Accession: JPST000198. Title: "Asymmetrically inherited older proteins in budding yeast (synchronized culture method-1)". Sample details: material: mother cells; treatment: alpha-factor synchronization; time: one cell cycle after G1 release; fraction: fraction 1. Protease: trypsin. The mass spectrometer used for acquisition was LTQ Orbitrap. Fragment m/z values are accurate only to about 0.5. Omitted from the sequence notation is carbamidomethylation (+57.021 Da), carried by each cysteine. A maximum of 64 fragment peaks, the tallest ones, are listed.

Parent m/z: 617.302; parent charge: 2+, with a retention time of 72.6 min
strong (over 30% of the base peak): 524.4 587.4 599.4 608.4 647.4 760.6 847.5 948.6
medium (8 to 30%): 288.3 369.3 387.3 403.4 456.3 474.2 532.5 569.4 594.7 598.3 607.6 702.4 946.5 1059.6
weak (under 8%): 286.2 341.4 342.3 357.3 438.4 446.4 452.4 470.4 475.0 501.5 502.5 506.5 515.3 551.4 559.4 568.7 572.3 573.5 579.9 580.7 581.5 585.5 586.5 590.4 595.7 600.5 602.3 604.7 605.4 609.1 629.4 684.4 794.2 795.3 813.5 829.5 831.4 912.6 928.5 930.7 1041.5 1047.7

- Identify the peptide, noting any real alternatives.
  ADVTSLDEDLR (0.99)

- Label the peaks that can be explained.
  - y5, 647.4
- y7, 847.5
- y8, 948.6
- precursor-H2O^2+, 608.4
- y6, 760.6
- b6, 587.4
- y9^2+, 524.4
- b6-H2O, 569.4
- b4, 387.3
- y2, 288.3
- b9, 946.5
- y4, 532.5
- b5-H2O, 456.3
- b5, 474.2
- b7, 702.4
- b4-H2O, 369.3
- b10, 1059.6
- y3, 403.4
- b8, 831.4
- y9, 1047.7
- b10-H2O, 1041.5
- b9-H2O, 928.5
- b3, 286.2
- y7-H2O, 829.5
- b8-H2O, 813.5
- b7-H2O, 684.4
- a6, 559.4
- y5-H2O, 629.4

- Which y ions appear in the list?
  y2, y3, y4, y5, y6, y7, y8 and y9.

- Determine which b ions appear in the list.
  b3, b4, b5, b6, b7, b8, b9 and b10.